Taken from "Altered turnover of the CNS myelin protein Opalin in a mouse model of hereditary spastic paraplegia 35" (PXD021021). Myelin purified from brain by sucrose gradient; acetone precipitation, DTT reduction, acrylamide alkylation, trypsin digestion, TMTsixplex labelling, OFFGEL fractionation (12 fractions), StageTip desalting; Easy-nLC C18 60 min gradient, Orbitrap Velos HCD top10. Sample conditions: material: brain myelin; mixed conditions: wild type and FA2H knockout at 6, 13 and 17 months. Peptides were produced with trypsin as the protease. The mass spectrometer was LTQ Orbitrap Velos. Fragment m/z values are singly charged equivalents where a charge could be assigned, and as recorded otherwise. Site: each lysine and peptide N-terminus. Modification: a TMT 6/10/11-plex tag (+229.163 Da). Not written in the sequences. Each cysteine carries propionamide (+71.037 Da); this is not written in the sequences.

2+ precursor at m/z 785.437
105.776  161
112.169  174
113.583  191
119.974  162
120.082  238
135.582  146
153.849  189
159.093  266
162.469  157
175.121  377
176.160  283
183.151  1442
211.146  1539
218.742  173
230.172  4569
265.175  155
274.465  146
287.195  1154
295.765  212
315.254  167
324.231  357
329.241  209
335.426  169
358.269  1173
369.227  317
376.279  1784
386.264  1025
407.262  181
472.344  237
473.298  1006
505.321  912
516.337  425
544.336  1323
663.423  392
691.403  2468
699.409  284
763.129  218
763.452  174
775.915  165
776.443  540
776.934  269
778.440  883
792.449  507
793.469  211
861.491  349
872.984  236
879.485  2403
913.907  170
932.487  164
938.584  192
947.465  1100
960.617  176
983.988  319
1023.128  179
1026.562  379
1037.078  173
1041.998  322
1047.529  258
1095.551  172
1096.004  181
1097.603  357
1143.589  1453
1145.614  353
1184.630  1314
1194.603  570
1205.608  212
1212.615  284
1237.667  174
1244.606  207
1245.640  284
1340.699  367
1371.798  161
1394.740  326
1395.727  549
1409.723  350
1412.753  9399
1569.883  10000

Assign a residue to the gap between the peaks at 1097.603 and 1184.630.
With a residue mass of 87.032, serine (S) matches the gap of 87.027.

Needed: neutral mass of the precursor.
Neutral mass = 2 × (m/z − 1.00728) = 1568.859 Da.

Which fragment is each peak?
mz,ion
376.279,y1
505.321,y2
792.449,y4
1026.562,y6
1097.603,y7
1184.630,y8
287.195,b1
386.264,b2
473.298,b3
544.336,b4
691.403,b5
778.440,b6
879.485,b7
1194.603,b9
358.269,a2
516.337,a4
776.443,p-H2O++
776.934,p-NH3++
1569.883,p
120.082,imm(F)
159.093,imm(W)
230.172,intact tag

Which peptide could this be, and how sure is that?
GVSAFSTWEK
Certainty: 0.99

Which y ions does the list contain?
y1, y2, y4, y6, y7 and y8.

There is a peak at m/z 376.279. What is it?
The m/z 376.279 peak is y1, meaning the last residue (K), charge 1+.